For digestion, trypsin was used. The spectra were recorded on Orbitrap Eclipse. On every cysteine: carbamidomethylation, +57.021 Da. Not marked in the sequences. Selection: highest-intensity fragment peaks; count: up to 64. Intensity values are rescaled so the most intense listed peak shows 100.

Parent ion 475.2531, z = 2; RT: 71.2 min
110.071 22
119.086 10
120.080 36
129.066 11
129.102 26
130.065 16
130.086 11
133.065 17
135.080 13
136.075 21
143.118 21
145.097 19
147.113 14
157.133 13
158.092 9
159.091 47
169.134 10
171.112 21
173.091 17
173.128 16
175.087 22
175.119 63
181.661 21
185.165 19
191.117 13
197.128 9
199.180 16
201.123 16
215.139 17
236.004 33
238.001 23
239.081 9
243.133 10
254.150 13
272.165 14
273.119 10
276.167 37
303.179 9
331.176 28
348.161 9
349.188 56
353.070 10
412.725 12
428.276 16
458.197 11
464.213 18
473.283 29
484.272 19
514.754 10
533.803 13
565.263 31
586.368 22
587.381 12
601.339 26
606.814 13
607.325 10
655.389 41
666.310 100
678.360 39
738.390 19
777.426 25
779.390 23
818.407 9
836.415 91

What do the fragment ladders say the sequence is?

Precursor record: m/z 475.2531 | charge 2+ | neutral mass 948.492 Da.

y series, reading in from the C-terminus, initial value water plus a proton (19.018):
y1 147.113: +128.095 = K
y(n) 349.188: +202.075 = a gap that could be A + M, or D + S
y(n) 464.213: +115.025 = D
y(n) 565.263: +101.050 = T
y(n) 666.310: +101.047 = T
y(n) 779.390: +113.080 = L/I
y(n) 836.415: +57.025 = G
Between the last y ion and the whole peptide (MH+): 113.08 = L/I

Result: LGLTTD[gap 202.075]K, incomplete where a mass is shown. Mass does not tell L from I, so L stands for either.

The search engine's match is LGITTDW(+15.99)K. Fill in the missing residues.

The gap of 202.075 is W(+15.99), calculated 202.074.
The peptide's calculated mass is 948.492 Da.

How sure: probable
Fragment matches:
129.102 y1-H2O+
130.086 y1-NH3+
143.118 a2+
147.113 y1+
159.091 Imm-W
171.112 b2+
331.176 y2-H2O+
349.188 y2+
464.213 y3+
565.263 y4+
666.310 y5+
779.390 y6+
818.407 y7-H2O+
836.415 y7+